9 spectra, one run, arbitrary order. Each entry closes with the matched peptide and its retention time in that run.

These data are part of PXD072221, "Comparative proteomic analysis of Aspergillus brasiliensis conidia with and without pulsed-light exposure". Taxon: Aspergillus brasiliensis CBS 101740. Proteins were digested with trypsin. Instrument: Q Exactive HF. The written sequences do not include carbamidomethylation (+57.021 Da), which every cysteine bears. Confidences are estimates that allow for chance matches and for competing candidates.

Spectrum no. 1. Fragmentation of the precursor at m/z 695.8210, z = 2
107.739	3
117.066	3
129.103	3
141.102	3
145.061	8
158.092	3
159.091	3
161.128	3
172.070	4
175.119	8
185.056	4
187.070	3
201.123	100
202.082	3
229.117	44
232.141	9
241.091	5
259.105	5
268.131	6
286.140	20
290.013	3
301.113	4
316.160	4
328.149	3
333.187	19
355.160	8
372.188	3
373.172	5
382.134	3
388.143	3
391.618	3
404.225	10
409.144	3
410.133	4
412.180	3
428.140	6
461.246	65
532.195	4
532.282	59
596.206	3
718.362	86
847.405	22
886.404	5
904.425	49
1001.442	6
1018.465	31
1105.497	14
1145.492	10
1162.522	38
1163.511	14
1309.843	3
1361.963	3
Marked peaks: y1 +R (175.119), y2 +G (232.141), y3 +T (333.187), y4 +A (404.225), y5 +G (461.246), y6 +A (532.282), y7 +W (718.362), y8 +E (847.405), y9 +G (904.425), y10 +N (1018.465), y11 +S (1105.497), y12 +G (1162.522), b2 +DL (229.117), b3 +G (286.140), b4 +S (373.172), y1-NH3 (158.092), y3-NH3 (316.160), y10-NH3 (1001.442), y12-NH3 (1145.492), b3-H2O (268.131), b4-H2O (355.160), a2 (201.123), internal GS-CO (117.066), internal GS (145.061), internal NG (172.070), internal GE (187.070), internal SN (202.082), internal GSN-H2O (241.091), internal GSN (259.105), internal NGE (301.113), internal LGSN (372.188), internal SNGE (388.143), W immonium (159.091)
Plausible peptides:
  DLGSNGEWAGATGR - confident
Retention time: 40.1 min

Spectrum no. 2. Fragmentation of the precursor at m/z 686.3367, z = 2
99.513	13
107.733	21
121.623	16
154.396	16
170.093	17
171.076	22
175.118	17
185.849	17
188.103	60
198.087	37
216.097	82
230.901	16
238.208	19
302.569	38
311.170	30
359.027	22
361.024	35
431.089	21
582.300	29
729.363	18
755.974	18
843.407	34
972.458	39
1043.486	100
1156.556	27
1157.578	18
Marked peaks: y6 (582.300), y7 +F (729.363), y8 +N (843.407), y9 +E (972.458), y10 +A (1043.486), y11 +I (1156.556), b2 +NT (216.097), b2-H2O (198.087), b3-H2O (311.170), a2 (188.103)
Plausible peptides:
  NTIAENFGGPSHK - confident
Retention time: 19.9 min

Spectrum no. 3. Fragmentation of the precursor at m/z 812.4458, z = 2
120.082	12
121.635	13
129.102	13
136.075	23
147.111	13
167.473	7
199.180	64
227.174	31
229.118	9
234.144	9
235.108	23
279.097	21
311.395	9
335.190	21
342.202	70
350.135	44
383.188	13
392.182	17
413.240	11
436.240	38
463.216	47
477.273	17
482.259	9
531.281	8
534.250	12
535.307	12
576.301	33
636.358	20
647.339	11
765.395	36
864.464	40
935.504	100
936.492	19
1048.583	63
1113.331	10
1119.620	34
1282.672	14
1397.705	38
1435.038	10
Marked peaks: y1 +K (147.111), y2 +S (234.144), y3 +T (335.190), y4 +T (436.240), y5 +V (535.307), y6 +T (636.358), y7 +E (765.395), y8 +V (864.464), y9 +A (935.504), y10 +I (1048.583), y11 +A (1119.620), y12 +Y (1282.672), y13 +D (1397.705), b2 +LL (227.174), b3 +D (342.202), b5 +YA (576.301), y1-H2O (129.102), a2 (199.180), internal LD (229.118), internal YA (235.108), internal DY (279.097), internal DYA (350.135), internal LDY (392.182), internal IAVE (413.240), internal LDYA (463.216), Y immonium (136.075)
Plausible peptides:
  LLDYAIAVETVTTSK - confident
Retention time: 73.2 min

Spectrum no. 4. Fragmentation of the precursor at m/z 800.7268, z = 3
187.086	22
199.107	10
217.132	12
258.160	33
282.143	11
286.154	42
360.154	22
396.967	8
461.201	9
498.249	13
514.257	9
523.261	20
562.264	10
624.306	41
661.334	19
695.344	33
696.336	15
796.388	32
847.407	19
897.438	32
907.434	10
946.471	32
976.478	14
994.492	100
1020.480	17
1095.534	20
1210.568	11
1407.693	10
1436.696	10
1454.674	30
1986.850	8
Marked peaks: y5 (523.261), y6 +T (624.306), y7 +A (695.344), y8 +T (796.388), y9 +T (897.438), y10 +P (994.492), y11 +T (1095.534), y12 +D (1210.568), y14 +PF (1454.674), b2 +VW (286.154), b7 (847.407), b8 +V (946.471), y10-H2O (976.478), a2 (258.160), internal TP (199.107), internal PFD (360.154), internal PFDT (461.201)
Plausible peptides:
  VWFGNKDVPFDTPTTATFSGGR - confident
Retention time: 66.6 min

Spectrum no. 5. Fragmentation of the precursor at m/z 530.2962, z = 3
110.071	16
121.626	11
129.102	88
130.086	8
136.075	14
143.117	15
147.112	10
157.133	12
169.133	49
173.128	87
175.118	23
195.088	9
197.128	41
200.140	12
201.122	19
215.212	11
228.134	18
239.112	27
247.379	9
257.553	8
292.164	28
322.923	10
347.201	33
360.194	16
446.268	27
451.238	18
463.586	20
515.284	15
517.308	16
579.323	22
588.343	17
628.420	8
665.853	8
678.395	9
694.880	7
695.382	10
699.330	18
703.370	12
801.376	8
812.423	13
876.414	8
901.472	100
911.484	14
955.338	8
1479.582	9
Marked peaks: y1 +R (175.118), y3 +AT (347.201), y4 +V (446.268), y5 +A (517.308), y6 +A (588.343), y7 +D (703.370), y9 +PT (901.472), y9²⁺ (451.238), y10²⁺ +K (515.284), y13²⁺ +PVY (694.880), y13³⁺ (463.586), b2 +SL (201.122), a2 (173.128), internal PV-CO (169.133), internal PV (197.128), internal YK (292.164), Y immonium (136.075), y13²⁺ 13C (695.382)
Plausible peptides:
  SLPVYKPTDAAVATR - confident
Retention time: 34.1 min

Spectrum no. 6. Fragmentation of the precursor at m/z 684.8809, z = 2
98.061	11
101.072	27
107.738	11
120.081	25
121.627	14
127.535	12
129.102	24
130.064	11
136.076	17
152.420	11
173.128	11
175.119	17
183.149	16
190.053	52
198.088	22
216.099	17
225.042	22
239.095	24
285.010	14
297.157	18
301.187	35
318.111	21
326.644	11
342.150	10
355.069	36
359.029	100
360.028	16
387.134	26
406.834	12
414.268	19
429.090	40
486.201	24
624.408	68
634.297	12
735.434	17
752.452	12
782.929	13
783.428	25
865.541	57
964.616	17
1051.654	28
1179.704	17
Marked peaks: y3 +GPK (301.187), y4 +L (414.268), y6 +PI (624.408), y7 +Q (752.452), y8 +L (865.541), y9 +V (964.616), y10 +S (1051.654), y11 +Q (1179.704), b1 +[Acetyl]-M[Oxidation] (190.053), b2 +Q (318.111), y1-H2O (129.102), y7-NH3 (735.434), b3-H2O (387.134), b4-H2O (486.201), Q immonium (101.072)
Plausible peptides:
  [Acetyl]-M[Oxidation]QSVLQPILGPK - confident
Retention time: 78.2 min

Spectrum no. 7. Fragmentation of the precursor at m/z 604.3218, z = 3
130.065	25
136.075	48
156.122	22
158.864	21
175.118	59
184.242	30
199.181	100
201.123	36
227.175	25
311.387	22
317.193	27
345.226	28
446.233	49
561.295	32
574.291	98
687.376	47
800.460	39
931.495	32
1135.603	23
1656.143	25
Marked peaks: y1 +R (175.118), y3 +AA (317.193), y4 +E (446.233), y5 +Q (574.291), y6 +I (687.376), y7 +L (800.460), y8 +M (931.495), y10 +GF (1135.603), b2 +II (227.175), a2 (199.181), internal IS (201.123), Y immonium (136.075)
Plausible peptides:
  IISYAQGFMLIQEAAR - confident
Retention time: 81.6 min

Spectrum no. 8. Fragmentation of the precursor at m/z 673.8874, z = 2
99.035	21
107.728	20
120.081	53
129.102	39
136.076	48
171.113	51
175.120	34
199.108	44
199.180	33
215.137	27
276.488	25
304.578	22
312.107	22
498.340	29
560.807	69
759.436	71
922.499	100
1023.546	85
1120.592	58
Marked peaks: y1 +R (175.120), y4 +PLL (498.340), y7 +SSS (759.436), y8 +Y (922.499), y9 +T (1023.546), y10 +P (1120.592), y10²⁺ (560.807), a2 (199.180), internal PT-CO (171.113), internal PT (199.108), Y immonium (136.076)
Plausible peptides:
  LLPTYSSSPLLR - confident
Retention time: 56.9 min

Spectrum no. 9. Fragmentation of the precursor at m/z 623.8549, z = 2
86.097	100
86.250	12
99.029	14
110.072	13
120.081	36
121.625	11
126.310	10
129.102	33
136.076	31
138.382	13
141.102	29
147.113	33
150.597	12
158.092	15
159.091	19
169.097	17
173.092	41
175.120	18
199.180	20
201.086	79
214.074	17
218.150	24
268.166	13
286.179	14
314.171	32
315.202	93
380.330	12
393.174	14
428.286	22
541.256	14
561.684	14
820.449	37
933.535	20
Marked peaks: y1 +K (147.113), y2 +A (218.150), y3 +P (315.202), y4 +L (428.286), y7 +TQY (820.449), y8 +L (933.535), b2 +AE (201.086), b3 +I (314.171), y1-H2O (129.102), a2 (173.092), a3 (286.179), internal PA-CO (141.102), internal PA (169.097), internal TQY (393.174), L/I immonium (86.097), Y immonium (136.076)
Plausible peptides:
  AEILTQYLPAK - confident
Retention time: 56.2 min